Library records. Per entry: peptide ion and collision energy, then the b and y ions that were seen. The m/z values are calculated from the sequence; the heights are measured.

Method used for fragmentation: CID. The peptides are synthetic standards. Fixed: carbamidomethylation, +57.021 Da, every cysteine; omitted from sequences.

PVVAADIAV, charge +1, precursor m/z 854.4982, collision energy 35
296.197: 0.05 <b3>
367.234: 0.05 <b4>
438.271: 0.08 <b5>
553.298: 0.49 <b6>
559.309: 0.03 <y6>
658.377: 0.04 <y7>
666.382: 0.79 <b7>
737.419: 1.00 <b8>
757.445: 0.02 <y8>

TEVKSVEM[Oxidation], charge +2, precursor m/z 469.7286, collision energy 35
166.053: 0.18 <y1>
231.098: 0.54 <b2>
295.096: 0.07 <y2>
322.684: 0.01 <b6++>
330.166: 0.11 <b3>
354.683: 0.02 <y6++>
387.206: 0.07 <b7++>
394.164: 0.02 <y3>
419.205: 0.03 <y7++>
458.261: 0.29 <b4>
481.196: 0.04 <y4>
545.293: 0.02 <b5>
609.291: 0.29 <y5>
644.361: 0.09 <b6>
708.360: 1.00 <y6>
773.404: 0.21 <b7>
837.402: 0.02 <y7>

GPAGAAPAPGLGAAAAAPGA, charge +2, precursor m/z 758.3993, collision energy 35
244.129: 0.25 <y3>
315.166: 0.07 <y4>
354.177: 0.02 <b5>
386.203: 0.01 <y5>
425.214: 0.06 <b6>
457.241: 0.01 <y6>
528.278: 0.01 <y7>
593.304: 0.18 <b8>
656.336: 0.03 <y9>
826.442: 0.01 <y11>
860.462: 0.04 <b11>
923.495: 0.21 <y12>
988.521: 0.02 <b13>
994.532: 0.01 <y13>
1059.558: 0.04 <b14>
1091.584: 0.10 <y14>
1130.595: 0.04 <b15>
1162.621: 0.04 <y15>
1201.632: 0.16 <b16>
1272.670: 1.00 <b17>

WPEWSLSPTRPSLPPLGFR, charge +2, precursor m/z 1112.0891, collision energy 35
379.209: 0.01 <y3>
413.182: 0.06 <b3>
570.338: 0.02 <y10++>
589.346: 0.03 <y5>
599.261: 0.01 <b4>
669.336: 0.11 <b11++>
686.293: 0.29 <b5>
712.904: 0.03 <y13++>
769.446: 0.06 <y14++>
799.482: 0.06 <y7>
812.962: 0.03 <y15++>
886.409: 0.05 <b7>
906.002: 1.00 <y16++>
970.523: 0.34 <y17++>
983.462: 0.43 <b8>
1019.049: 0.08 <y18++>
1025.033: 0.03 <b18++>
1084.510: 0.04 <b9>
1139.668: 0.01 <y10>
1240.611: 0.19 <b10>
1337.769: 0.07 <y12>
1424.696: 0.06 <b12>
1537.885: 0.29 <y14>
1844.969: 0.02 <b16>
1901.991: 0.02 <b17>

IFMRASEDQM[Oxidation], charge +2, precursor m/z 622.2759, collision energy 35
261.160: 0.18 <b2>
294.112: 0.16 <y2>
310.173: 0.02 <b5++>
392.200: 0.12 <b3>
409.139: 0.40 <y3>
475.724: 0.05 <b8++>
492.200: 0.08 <y8++>
538.181: 0.16 <y4>
539.753: 0.23 <b9++>
548.301: 0.51 <b4>
565.734: 0.09 <y9++>
625.213: 0.01 <y5>
696.250: 0.21 <y6>
706.370: 0.49 <b6>
835.413: 1.00 <b7>
852.352: 0.16 <y7>
950.440: 0.60 <b8>
983.392: 0.47 <y8>
1078.499: 0.80 <b9>
1130.460: 0.03 <y9>

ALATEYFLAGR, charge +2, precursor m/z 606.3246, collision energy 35
175.119: 0.03 <y1>
185.128: 0.09 <b2>
232.140: 0.35 <y2>
256.166: 0.10 <b3>
303.178: 0.42 <y3>
357.213: 0.14 <b4>
416.262: 0.43 <y4>
428.222: 0.03 <y7++>
478.745: 0.05 <y8++>
486.256: 0.26 <b5>
514.264: 0.29 <y9++>
563.330: 0.60 <y5>
570.806: 0.06 <y10++>
649.319: 0.21 <b6>
726.393: 1.00 <y6>
796.388: 0.25 <b7>
855.436: 0.40 <y7>
909.472: 0.32 <b8>
956.484: 0.53 <y8>
980.509: 0.42 <b9>
1027.521: 0.66 <y9>
1037.530: 0.09 <b10>

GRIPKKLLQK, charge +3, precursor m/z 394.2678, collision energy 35
147.113: 0.07 <y1>
214.130: 0.06 <b2>
275.171: 0.03 <y2>
276.684: 0.03 <b5++>
315.221: 0.32 <y5++>
327.214: 0.14 <b3>
340.732: 0.20 <b6++>
379.268: 0.03 <y6++>
388.255: 1.00 <y3>
424.267: 0.02 <b4>
427.795: 0.02 <y7++>
453.816: 0.13 <b8++>
484.337: 0.03 <y8++>
501.340: 0.36 <y4>
517.845: 0.31 <b9++>
552.362: 0.44 <b5>
562.387: 0.01 <y9++>
629.434: 0.10 <y5>
680.457: 0.01 <b6>

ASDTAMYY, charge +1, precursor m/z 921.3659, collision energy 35
375.151: 0.03 <b4>
446.188: 0.06 <b5>
476.185: 0.04 <y3>
547.222: 0.01 <y4>
577.229: 0.30 <b6>
648.270: 0.01 <y5>
740.292: 1.00 <b7>

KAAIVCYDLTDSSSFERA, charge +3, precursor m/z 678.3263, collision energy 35
242.168: 0.02 <b5++>
246.156: 0.06 <y2>
375.199: 0.22 <y3>
384.261: 0.18 <b4>
403.715: 0.02 <b7++>
449.699: 0.04 <y8++>
461.229: 0.06 <b8++>
483.329: 0.18 <b5>
500.223: 0.14 <y9++>
517.771: 0.12 <b9++>
522.267: 0.41 <y4>
556.765: 0.08 <y10++>
568.294: 0.35 <b10++>
609.299: 0.43 <y5>
614.278: 0.14 <y11++>
625.808: 0.45 <b11++>
643.360: 0.33 <b6>
669.324: 1.00 <b12++>
695.810: 0.10 <y12++>
696.331: 0.29 <y6>
712.840: 0.12 <b13++>
756.356: 0.20 <b14++>
775.825: 0.18 <y13++>
783.363: 0.27 <y7>
806.423: 0.06 <b7>
825.359: 0.14 <y14++>
829.890: 0.27 <b15++>
881.901: 0.06 <y15++>
894.411: 0.39 <b16++>
898.390: 0.31 <y8>
917.420: 0.08 <y16++>
921.450: 0.35 <b8>
952.938: 0.20 <y17++>
972.462: 0.20 <b17++>
999.438: 0.16 <y9>
1034.534: 0.18 <b9>
1112.522: 0.04 <y10>
1135.582: 0.06 <b10>
1227.549: 0.04 <y11>
1250.609: 0.02 <b11>

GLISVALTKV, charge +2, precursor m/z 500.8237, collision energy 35
171.113: 0.02 <b2>
246.181: 0.02 <y2>
284.197: 0.08 <b3>
347.229: 0.02 <y3>
371.229: 0.05 <b4>
415.771: 0.06 <y8++>
442.284: 1.00 <b9++>
460.313: 0.02 <y4>
470.297: 0.16 <b5>
472.313: 0.02 <y9++>
531.350: 0.05 <y5>
541.334: 0.17 <b6>
630.419: 0.01 <y6>
654.419: 0.12 <b7>
717.451: 0.04 <y7>
755.466: 0.15 <b8>
830.535: 0.02 <y8>
883.561: 0.44 <b9>